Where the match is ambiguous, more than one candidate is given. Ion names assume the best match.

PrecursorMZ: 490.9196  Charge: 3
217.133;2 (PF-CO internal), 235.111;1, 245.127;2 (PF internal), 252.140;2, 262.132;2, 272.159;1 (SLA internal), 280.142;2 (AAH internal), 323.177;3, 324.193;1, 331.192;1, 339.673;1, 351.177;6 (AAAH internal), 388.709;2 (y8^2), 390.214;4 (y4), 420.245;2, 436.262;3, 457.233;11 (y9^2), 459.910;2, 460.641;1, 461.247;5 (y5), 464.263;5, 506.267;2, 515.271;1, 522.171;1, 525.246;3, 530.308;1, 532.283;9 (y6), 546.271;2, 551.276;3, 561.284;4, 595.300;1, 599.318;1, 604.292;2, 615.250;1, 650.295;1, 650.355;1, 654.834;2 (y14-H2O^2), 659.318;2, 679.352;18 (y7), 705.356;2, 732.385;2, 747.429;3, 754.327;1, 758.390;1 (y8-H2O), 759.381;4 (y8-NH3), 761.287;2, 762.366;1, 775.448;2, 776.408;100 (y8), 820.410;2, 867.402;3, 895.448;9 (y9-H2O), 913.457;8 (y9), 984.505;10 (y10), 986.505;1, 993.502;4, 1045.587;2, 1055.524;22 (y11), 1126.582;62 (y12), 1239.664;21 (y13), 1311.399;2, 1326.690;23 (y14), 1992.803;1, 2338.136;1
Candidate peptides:
* GSSLAAAHPFAATGGR (0.99)
Modifications: none
Elemental formula: C63H99N21O20
Error: -0.4 ppm
Intensity explained: 80%
Bonds covered: 11 of 15
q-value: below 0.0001
Source protein: Acetyl-CoA acetyltransferase (BKM63_15620, A0A1J7CHS3)
Position in protein: 376-391
Taxon: Flavobacterium johnsoniae
Residues the ladder does not order: G1-S2, T13-R16

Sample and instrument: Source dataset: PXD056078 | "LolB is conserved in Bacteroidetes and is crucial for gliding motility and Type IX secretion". Organism(s): Flavobacterium johnsoniae. The digest was prepared with trypsin. Recorded on timsTOF Pro.